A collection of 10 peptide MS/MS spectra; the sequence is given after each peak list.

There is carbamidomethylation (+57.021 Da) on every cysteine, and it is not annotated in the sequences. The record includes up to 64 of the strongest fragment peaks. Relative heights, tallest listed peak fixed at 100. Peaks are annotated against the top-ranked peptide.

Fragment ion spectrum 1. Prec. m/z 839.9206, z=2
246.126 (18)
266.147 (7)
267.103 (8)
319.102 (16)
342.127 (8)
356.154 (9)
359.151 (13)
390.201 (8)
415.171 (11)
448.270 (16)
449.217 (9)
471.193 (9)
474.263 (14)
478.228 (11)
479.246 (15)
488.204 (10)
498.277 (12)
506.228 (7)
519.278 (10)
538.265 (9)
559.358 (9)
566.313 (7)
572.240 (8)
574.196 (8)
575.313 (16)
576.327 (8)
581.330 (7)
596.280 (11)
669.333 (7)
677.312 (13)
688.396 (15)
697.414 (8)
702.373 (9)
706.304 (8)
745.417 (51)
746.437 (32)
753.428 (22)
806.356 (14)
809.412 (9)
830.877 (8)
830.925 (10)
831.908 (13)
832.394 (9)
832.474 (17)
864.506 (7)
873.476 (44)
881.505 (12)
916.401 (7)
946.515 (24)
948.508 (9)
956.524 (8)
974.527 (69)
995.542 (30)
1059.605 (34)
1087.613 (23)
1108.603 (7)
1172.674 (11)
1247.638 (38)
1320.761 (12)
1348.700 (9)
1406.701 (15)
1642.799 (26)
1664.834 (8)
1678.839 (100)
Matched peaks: a2+ (246.126) | y4+ (474.263) | y9-NH3++ (479.246) | y5+ (575.313) | y6+ (688.396) | y7+ (745.417) | b7+ (806.356) | y8+ (873.476) | b8-H2O+ (916.401) | y9-H2O+ (956.524) | y9+ (974.527) | y10+ (1087.613) | y11+ (1247.638) | y12+ (1348.700)
Likeliest peptide: CLGTCLTQGLTEVAR
Estimated confidence: high
Species: Mus musculus; Neutral mass: 1677.827 Da; Order not fixed by the main ion series: C1-G3, E12-R15

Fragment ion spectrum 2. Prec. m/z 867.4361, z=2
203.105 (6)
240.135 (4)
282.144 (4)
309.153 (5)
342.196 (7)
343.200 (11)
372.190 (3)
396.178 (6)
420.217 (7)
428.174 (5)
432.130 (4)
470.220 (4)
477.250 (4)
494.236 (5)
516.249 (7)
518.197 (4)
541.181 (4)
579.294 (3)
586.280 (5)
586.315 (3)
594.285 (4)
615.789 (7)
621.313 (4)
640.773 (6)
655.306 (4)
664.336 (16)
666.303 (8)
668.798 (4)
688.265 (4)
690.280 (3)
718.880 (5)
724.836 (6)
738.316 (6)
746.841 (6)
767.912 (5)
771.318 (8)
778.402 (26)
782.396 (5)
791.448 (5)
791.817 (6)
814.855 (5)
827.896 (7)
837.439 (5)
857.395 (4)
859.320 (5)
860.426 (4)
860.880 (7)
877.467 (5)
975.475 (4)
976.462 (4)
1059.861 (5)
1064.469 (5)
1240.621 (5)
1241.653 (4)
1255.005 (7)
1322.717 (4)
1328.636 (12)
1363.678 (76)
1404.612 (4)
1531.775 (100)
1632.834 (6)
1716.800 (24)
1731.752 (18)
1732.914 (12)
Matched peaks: b2+ (203.105) | b3-H2O+ (282.144) | y4+ (477.250) | int. PSTNSV (586.280) | y7+ (778.402) | b9+ (857.395) | y8+ (877.467) | b13-NH3+ (1240.621) | y13+ (1363.678) | y15+ (1531.775) | y16+ (1632.834)
Likeliest peptide: TTPAPSTNSVLSTSTNR
Estimated confidence: fairly high
Species: Mus musculus; Neutral mass: 1732.858 Da; Order not fixed by the main ion series: P3-A4, P5-S9, L11-T13, S14-R17

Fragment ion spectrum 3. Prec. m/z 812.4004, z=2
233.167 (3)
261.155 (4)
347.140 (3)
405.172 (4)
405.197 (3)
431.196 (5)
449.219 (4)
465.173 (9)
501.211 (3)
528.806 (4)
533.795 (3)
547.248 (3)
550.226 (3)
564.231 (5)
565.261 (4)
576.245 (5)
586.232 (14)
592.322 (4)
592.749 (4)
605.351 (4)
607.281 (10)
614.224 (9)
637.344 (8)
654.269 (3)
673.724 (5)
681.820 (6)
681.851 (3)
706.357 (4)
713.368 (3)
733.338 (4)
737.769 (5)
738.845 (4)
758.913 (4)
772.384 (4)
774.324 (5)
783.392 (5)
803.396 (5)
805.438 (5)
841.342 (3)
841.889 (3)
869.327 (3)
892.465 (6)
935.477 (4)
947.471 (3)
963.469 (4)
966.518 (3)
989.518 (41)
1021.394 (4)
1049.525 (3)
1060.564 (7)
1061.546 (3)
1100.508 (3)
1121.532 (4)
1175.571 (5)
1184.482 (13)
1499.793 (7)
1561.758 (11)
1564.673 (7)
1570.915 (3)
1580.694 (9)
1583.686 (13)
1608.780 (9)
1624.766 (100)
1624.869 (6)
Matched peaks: b3+ (449.219) | y5+ (637.344) | prec-H2O++ (803.396) | y7+ (805.438) | y8+ (892.465) | y9+ (989.518) | y10+ (1060.564) | y11+ (1175.571)
Likeliest peptide: VYWDAPSPAPDHIR
Estimated confidence: fairly high
Species: Mus musculus; Neutral mass: 1622.786 Da; Order not fixed by the main ion series: V1-W3, P8-A9, P10-R14

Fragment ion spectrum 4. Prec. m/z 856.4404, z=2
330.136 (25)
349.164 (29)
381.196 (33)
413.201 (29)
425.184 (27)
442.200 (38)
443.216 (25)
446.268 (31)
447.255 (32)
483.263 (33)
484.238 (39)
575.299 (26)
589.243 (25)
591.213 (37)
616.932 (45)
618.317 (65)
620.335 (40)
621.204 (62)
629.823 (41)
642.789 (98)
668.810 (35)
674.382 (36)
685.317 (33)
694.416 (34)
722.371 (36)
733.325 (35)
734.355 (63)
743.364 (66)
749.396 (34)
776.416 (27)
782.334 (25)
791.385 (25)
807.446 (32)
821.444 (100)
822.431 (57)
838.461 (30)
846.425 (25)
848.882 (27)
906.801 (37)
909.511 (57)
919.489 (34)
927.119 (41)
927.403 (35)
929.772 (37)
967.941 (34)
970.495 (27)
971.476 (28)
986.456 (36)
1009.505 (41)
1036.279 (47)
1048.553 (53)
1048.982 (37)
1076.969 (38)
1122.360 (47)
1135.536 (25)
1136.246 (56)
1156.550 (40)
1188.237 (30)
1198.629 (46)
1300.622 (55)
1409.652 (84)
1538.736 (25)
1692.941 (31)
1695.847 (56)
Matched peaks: y4+ (446.268) | y5+ (575.299) | y6+ (722.371) | y14-H2O++ (734.355) | y14++ (743.364) | y15-NH3++ (791.385) | y7+ (821.444) | y9+ (1009.505) | y10+ (1156.550) | y12+ (1300.622)
Likeliest peptide: ILGQGSFGMVFEAIDK
Estimated confidence: high
Species: Mus musculus; Neutral mass: 1710.866 Da; Order not fixed by the main ion series: G3-Q4, G5-S6, G8-M9, A13-K16

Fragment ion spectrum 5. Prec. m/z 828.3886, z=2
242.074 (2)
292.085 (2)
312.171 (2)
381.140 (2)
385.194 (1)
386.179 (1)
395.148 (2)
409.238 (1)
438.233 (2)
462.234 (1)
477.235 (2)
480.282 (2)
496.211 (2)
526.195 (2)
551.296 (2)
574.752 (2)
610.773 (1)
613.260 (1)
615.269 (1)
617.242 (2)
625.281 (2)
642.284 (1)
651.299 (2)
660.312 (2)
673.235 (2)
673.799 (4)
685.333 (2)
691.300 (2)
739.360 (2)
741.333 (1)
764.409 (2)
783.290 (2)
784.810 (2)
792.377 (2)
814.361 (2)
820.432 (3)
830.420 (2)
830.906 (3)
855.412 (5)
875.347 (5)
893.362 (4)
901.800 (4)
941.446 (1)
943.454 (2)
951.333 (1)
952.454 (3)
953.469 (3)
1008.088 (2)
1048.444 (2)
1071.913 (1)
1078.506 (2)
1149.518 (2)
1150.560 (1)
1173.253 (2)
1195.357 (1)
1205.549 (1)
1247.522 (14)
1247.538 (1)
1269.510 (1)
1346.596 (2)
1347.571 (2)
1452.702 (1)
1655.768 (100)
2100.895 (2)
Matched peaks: y3+ (409.238) | y4+ (480.282) | b10-H2O++ (615.269) | b11++ (673.799) | y12-H2O++ (741.333) | y7+ (820.432) | b7-H2O+ (875.347) | b7+ (893.362) | y9+ (1078.506) | b10+ (1247.538) | b11+ (1346.596) | prec+ (1655.768)
Likeliest peptide: REYEEEGPWAVYK
Estimated confidence: fairly high
Species: Mus musculus; Neutral mass: 1654.763 Da; Order not fixed by the main ion series: R1-E4, P8-W9, Y12-K13

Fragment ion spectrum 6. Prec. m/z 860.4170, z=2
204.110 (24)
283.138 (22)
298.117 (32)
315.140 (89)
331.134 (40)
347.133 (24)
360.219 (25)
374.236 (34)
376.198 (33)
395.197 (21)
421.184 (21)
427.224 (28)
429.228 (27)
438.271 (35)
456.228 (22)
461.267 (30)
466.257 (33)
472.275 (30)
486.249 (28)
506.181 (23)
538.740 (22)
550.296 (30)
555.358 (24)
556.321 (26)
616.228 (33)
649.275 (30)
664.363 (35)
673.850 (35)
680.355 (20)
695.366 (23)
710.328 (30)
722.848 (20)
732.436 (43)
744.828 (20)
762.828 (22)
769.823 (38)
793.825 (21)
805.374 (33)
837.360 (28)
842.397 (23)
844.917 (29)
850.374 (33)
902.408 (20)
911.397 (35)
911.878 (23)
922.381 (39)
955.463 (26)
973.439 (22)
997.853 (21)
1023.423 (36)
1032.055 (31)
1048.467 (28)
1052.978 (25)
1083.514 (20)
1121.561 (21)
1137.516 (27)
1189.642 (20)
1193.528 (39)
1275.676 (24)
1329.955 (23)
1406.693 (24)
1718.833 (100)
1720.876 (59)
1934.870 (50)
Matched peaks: b2-NH3+ (298.117) | b2+ (315.140) | y6+ (649.275) | y8+ (922.381) | y9+ (1023.423) | y11+ (1193.528)
Likeliest peptide: WQLVGITSWGEGCAR
Estimated confidence: fairly high
Species: Mus musculus; Neutral mass: 1718.819 Da; Order not fixed by the main ion series: W1-Q2, L3-V4, G5-I6, S8-W9, G10-R15

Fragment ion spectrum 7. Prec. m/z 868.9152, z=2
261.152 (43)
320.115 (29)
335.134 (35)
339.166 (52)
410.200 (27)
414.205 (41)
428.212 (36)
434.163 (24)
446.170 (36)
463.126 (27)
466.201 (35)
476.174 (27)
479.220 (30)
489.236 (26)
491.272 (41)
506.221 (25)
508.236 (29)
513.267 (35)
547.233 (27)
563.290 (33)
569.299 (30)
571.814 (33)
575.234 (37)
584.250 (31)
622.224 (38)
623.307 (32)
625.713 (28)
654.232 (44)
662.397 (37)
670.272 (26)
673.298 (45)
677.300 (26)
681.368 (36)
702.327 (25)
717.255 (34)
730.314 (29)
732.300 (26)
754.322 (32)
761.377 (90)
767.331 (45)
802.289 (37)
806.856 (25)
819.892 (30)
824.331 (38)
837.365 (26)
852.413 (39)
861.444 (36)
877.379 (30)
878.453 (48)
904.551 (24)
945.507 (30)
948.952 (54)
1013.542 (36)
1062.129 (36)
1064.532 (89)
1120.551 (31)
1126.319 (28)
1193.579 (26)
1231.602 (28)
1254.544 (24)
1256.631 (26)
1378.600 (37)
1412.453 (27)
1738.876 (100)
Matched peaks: b4+ (414.205) | b6+ (673.298) | b7+ (730.314) | y6+ (761.377) | b8+ (877.379) | y9+ (1064.532)
Likeliest peptide: VQDAMQGFVINTEER
Estimated confidence: fairly high
Species: Mus musculus; Neutral mass: 1735.816 Da; Order not fixed by the main ion series: V1-A4, M5-Q6, I10-R15

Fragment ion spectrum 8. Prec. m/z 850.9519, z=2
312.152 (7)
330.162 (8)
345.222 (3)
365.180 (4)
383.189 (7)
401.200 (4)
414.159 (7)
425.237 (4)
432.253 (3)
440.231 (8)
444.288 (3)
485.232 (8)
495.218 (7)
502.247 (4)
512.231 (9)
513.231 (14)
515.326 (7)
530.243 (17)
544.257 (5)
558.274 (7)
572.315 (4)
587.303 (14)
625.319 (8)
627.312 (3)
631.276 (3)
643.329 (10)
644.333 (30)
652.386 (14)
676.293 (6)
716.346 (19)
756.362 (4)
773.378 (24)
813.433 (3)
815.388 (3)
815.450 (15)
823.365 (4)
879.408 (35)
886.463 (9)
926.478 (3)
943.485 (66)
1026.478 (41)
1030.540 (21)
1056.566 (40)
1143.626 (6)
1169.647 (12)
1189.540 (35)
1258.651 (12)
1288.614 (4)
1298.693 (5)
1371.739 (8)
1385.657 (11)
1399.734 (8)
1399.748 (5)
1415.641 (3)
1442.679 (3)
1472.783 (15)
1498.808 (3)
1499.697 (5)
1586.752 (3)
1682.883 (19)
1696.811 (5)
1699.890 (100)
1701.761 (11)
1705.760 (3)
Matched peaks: b3-H2O+ (312.152) | b3+ (330.162) | y3+ (345.222) | b4-H2O+ (425.237) | y4+ (444.288) | y5+ (515.326) | b5+ (558.274) | y10++ (572.315) | y6+ (652.386) | y7+ (815.450) | y8-NH3+ (926.478) | y9+ (1030.540) | y10+ (1143.626) | y11+ (1258.651) | y12+ (1371.739) | y13+ (1472.783)
Likeliest peptide: EVTLDLSQYHAVAVR
Estimated confidence: high
Species: Mus musculus; Neutral mass: 1699.889 Da; Order not fixed by the main ion series: E1-V2, S7-Q8, A13-R15

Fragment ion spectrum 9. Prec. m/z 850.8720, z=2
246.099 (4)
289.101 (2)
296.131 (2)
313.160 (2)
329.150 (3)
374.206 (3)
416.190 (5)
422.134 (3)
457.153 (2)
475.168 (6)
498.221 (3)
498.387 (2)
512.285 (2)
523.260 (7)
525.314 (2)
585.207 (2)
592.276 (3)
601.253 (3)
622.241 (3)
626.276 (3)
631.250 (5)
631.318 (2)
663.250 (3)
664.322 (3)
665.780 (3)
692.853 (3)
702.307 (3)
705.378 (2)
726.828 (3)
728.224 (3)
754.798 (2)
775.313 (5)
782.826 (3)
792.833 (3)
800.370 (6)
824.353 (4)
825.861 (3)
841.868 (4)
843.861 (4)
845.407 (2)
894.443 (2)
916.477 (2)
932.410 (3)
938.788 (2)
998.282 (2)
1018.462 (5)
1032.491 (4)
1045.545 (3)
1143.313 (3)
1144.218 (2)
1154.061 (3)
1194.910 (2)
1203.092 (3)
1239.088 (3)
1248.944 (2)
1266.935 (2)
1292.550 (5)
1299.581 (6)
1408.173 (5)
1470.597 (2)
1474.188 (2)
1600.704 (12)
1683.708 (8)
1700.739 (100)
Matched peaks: b3+ (296.131) | y4+ (512.285) | b5+ (523.260) | b11-NH3++ (622.241) | y6+ (800.370) | prec-H2O++ (841.868)
Likeliest peptide: THGNLCSMCQAFFK
Estimated confidence: fairly high
Species: Mus musculus; Neutral mass: 1699.729 Da; Order not fixed by the main ion series: T1-G3, N4-L5, C6-M8, C9-Q10, A11-K14

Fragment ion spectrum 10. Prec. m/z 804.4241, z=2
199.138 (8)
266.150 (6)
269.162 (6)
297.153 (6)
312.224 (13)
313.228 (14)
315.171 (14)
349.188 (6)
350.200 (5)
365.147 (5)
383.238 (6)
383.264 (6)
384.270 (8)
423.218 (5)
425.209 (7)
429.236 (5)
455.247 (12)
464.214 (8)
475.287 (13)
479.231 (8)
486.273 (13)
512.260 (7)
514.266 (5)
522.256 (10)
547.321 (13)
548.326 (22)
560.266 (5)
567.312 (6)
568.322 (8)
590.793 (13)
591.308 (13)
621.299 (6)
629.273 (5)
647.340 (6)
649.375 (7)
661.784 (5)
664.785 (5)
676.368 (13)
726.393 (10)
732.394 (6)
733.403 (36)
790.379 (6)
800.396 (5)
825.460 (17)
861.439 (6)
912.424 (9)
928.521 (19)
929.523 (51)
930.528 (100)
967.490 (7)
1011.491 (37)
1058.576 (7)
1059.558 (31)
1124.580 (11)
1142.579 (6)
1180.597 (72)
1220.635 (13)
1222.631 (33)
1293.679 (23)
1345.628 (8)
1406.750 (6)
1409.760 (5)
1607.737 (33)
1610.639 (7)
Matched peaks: b3-H2O+ (297.153) | b3+ (315.171) | y4-NH3+ (547.321) | y9++ (590.793) | y10++ (647.340) | y6+ (825.460) | y9+ (1180.597) | y10+ (1293.679)
Likeliest peptide: VNTLPEEFNLLYR
Estimated confidence: fairly high
Species: Mus musculus; Neutral mass: 1606.834 Da; Order not fixed by the main ion series: V1-T3, P5-E7, F8-R13

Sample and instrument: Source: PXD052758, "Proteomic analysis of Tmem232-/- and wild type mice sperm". The sample originates from Mus musculus. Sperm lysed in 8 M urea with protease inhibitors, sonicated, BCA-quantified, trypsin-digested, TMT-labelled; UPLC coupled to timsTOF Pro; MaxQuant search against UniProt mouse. The digesting enzyme was trypsin. Run on timsTOF Pro. These are deconvoluted peaks, so an ion of higher charge, the precursor included, can appear at its 1+ m/z.